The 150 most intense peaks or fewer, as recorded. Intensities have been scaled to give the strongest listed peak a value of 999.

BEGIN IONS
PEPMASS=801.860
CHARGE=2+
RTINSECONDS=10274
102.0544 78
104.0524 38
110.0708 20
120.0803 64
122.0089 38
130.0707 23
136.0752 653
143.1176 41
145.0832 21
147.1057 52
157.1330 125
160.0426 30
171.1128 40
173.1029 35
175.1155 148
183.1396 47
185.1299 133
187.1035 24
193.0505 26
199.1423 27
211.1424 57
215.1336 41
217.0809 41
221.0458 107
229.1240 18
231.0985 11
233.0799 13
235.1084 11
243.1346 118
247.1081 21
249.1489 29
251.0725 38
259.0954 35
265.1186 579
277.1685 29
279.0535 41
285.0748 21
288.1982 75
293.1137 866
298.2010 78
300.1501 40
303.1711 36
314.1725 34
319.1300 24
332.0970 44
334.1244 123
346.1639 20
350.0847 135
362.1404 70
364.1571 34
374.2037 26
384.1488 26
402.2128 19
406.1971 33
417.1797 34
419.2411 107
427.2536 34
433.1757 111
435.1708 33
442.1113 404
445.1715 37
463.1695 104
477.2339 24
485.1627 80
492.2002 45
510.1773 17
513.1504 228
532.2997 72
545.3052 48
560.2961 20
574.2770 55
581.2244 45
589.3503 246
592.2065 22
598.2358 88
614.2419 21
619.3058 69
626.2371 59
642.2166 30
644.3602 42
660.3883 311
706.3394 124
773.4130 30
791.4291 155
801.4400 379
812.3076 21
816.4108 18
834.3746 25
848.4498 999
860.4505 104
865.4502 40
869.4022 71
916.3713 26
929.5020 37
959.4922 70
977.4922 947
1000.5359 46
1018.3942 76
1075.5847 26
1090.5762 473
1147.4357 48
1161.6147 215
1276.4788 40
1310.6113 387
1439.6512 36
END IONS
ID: YEC[Methylthio]ALEGMAGLMIR
Confidence in the match: 0.99
Modifications: methylthio (MMTS) blocking on C3; Chemical formula: C67H111N17O20S4; Theoretical neutral mass: 1601.7074 Da; Backbone bonds with an ion: 10 of 13; Measured neutral mass: 1601.705 Da; Order not fixed by the main ion series: G10-L11, M12-R14
Peaks accounted for: 102.0544 immonium E, 104.0524 immonium M, 136.0752 immonium Y, 143.1176 int(GL-CO), 157.1330 int(AL-CO), 171.1128 int(GL), 185.1299 int(AL), 243.1346 int(LE), 265.1186 a2, 293.1137 b2, 314.1725 int(ALE), 334.1244 int(C[Methylthio]AL), 350.0847 int(EC[Methylthio]A), 419.2411 y3, 442.1113 b3, 463.1695 int(EC[Methylthio]AL), 513.1504 b4, 589.3503 y5, 598.2358 a5, 626.2371 b5, 660.3883 y6, 791.4291 y7, 848.4498 y8, 977.4922 y9, 1090.5762 y10, 1161.6147 y11, 1310.6113 y12, 1439.6512 y13

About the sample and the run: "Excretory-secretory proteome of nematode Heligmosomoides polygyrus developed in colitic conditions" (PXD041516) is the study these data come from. The sample originates from Heligmosomoides polygyrus bakeri. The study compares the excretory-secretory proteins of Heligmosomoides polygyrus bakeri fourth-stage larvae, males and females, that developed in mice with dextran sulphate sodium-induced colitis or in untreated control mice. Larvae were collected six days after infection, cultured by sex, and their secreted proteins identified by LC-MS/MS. Sample details: material: excretory-secretory products; time: L4 stage (6 days post infection). Digestion: trypsin. These spectra were measured on LTQ Orbitrap Elite.